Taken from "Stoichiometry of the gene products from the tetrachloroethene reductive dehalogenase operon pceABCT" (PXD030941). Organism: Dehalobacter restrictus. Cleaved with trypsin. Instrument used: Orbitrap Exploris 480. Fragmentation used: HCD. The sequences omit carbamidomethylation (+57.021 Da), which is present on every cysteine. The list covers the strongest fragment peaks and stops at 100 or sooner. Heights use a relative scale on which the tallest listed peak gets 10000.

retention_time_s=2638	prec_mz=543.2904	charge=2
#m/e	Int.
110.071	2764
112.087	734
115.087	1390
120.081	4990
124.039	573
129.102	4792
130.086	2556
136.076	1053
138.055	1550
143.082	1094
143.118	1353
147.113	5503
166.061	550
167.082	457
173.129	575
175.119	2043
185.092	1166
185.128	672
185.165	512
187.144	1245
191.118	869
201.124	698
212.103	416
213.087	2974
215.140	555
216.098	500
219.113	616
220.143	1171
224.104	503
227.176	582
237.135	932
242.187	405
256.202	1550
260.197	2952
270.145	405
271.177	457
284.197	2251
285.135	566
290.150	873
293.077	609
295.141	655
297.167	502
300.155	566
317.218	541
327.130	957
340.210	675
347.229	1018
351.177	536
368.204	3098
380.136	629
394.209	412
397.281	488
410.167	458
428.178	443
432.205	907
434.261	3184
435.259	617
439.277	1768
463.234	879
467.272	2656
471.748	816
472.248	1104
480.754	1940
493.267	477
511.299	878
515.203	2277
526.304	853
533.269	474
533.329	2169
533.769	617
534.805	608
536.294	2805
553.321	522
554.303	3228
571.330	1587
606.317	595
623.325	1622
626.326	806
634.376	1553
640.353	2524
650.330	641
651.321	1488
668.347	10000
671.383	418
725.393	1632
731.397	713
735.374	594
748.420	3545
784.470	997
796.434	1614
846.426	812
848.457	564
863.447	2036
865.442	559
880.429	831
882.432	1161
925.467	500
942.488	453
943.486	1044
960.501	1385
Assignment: AAFAVDHNIK (confidence 99%)
Explained intensity: 24% | From protein: UbiD family decarboxylase (GQ588_10250, A0A857DJ56) | Measured neutral mass: 1084.566 Da | Specificity: one end was not made by the enzyme
Labelled peaks: [(147.113, "y1"), (260.197, "y2"), (511.299, "y4"), (626.326, "y5"), (725.393, "y6"), (796.434, "y7"), (143.082, "b2"), (290.150, "b3"), (129.102, "y1-18"), (130.086, "y1-17"), (242.187, "y2-18"), (115.087, "a2"), (110.071, "Imm-H"), (120.081, "Imm-F")]